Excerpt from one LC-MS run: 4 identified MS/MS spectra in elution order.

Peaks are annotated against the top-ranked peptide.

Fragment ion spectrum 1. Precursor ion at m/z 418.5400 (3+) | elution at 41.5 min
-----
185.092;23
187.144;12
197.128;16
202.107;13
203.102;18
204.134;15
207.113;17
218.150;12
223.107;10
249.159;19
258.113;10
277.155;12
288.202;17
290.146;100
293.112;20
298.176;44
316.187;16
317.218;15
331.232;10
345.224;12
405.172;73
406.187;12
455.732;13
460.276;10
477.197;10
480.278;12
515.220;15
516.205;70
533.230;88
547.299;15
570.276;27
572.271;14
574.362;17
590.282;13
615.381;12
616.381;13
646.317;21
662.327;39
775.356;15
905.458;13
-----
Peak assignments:
ion	m/z
y2	290.146
y3	405.172
y4	533.230
y5	646.317
y6	775.356
b2	203.102
b3	316.187
y4-H2O	515.220
y4-NH3	516.205
y4-H2O++	258.113
b2-H2O	185.092
b3-H2O	298.176
b5-H2O	590.282
internal IY-CO	249.159
internal IY	277.155
internal YE	293.112
Plausible peptides: {"TTIYEIQDDR": "very strong"}
Error: +3.7 ppm | Source protein: Gamma-interferon-inducible protein 16 (IFI16, Q16666) | Residues whose order the peaks leave open: D9-R10

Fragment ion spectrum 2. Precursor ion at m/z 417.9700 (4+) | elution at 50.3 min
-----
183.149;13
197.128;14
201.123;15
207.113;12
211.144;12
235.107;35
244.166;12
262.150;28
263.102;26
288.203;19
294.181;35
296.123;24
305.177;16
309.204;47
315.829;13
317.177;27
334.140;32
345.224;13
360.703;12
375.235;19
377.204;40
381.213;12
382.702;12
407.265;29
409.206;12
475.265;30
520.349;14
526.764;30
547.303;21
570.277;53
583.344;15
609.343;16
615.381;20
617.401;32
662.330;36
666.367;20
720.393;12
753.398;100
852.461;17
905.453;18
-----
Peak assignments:
ion	m/z
y2	288.203
y5	609.343
y5++	305.177
y6	666.367
y7	753.398
y7++	377.204
y8	852.461
y9++	475.265
y9+++	317.177
b2	263.102
b3	334.140
a2	235.107
Plausible peptides: {"DFAVSTVPVSGPSHLR": "strong"}
Error: -7.3 ppm | Source protein: Putative hydrolase DDAH2 (DDAH2, O95865) | Residues whose order the peaks leave open: D1-F2, V4-V7, P12-H14, L15-R16

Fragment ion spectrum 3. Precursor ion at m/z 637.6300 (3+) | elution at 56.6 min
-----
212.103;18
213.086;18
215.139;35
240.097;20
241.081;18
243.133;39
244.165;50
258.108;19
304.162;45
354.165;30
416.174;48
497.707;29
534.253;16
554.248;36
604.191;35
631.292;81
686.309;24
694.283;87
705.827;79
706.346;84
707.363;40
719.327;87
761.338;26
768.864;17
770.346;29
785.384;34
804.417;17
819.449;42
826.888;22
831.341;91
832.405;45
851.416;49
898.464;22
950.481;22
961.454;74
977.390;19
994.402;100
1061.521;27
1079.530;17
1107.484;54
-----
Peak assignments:
ion	m/z
y2	304.162
y4	534.253
y5	694.283
y6	831.341
y6++	416.174
y7	994.402
y7++	497.707
y8	1107.484
y8++	554.248
y11++	705.827
y12++	770.346
y13++	826.888
b2	258.108
b9	1079.530
y12-H2O++	761.338
b2-H2O	240.097
b2-NH3	241.081
b3-NH3	354.165
b6-H2O	686.309
b7-H2O	785.384
b8-H2O	898.464
b9-H2O	1061.521
p-H2O+++	631.292
internal EL-CO	215.139
internal EL	243.133
Plausible peptides: {"QELEFGVIYHC[+57.0215]TEER with an M+1 precursor": "strong"}
Source protein: Inositol monophosphatase 2 (IMPA2, O14732) | Residues whose order the peaks leave open: Q1-E2, F5-V7, T12-E13, E14-R15

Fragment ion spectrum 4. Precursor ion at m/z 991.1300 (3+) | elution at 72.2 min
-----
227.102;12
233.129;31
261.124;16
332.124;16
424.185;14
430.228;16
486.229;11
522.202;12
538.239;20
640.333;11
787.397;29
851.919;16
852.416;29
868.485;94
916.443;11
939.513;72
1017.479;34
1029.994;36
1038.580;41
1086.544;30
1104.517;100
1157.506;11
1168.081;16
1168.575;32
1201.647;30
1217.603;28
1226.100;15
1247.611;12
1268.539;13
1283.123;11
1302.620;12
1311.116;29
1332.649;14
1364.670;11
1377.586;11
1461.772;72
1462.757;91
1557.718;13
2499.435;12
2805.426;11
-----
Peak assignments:
ion	m/z
y5	640.333
y6	787.397
y7	916.443
y8	1017.479
y9	1104.517
y10	1217.603
y11	1332.649
y14++	851.919
y17++	1029.994
y18++	1086.544
y19++	1168.081
y22++	1311.116
b11	1268.539
y13-NH3	1557.718
y22-NH3++	1302.620
b3-H2O	332.124
b20-NH3++	1157.506
internal KQND	486.229
y14++ isotope	852.416
y19++ isotope	1168.575
Plausible peptides: {"DSFGNDYIENLKQNDISTEFTYQTK with an M+1 precursor": "strong"}
Source protein: Ribokinase (RBKS, Q9H477) | Residues whose order the peaks leave open: D1-F3, G4-D6, E9-L11, K12-N14, T21-K25

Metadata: The sample material stems from Homo sapiens. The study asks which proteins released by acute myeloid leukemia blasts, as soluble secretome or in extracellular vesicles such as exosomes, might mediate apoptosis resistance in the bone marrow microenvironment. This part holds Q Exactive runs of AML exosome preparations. Exosomes/extracellular vesicles isolated from AML blast culture supernatants; proteins digested and analysed by LC-MS/MS on a Q Exactive. The sample: material: exosomes (extracellular vesicles) from AML blasts; clinical group: acute myeloid leukemia; method: LC-MS/MS, Q Exactive. Proteins were cut into peptides with trypsin. Fragmentation was done with HCD.